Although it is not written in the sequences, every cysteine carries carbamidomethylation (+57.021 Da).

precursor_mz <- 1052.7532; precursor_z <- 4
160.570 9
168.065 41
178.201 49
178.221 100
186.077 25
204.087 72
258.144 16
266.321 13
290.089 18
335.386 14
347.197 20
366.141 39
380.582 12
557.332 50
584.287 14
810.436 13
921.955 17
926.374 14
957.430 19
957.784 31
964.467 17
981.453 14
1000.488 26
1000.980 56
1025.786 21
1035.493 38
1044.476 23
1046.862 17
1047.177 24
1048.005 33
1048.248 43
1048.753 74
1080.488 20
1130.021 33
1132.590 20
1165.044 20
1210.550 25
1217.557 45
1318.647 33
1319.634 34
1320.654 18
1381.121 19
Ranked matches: {"IGDTWRRPHETGGYMLECVCLGNGKGEWTCKPIAEK with an M+2 precursor": "tentative, 55%"}
Measured neutral mass: 4206.984 Da (M+2 peak)
Identified fragments: 347.197 y3; 557.332 y5; 1132.590 y9; 1318.647 y11; 1000.488 b17 2+; 1080.488 b18 2+; 1130.021 b19 2+; 258.144 a3; 1048.005 prec-NH3 4+; 1048.248 prec-NH3 4+ isotope

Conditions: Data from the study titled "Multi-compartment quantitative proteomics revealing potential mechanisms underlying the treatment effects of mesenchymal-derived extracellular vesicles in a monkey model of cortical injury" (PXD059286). The sample analysed here came from Macaca mulatta. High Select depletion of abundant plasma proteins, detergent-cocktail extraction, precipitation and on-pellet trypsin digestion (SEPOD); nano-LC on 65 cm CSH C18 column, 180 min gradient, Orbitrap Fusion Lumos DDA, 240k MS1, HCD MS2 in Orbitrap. Conditions of this sample: material: depleted plasma; health: cortical injury of primary motor cortex; time: 14 days after injury (before second infusion). The digest was prepared with trypsin. MS/MS on Orbitrap Fusion Lumos, fragmentation by HCD.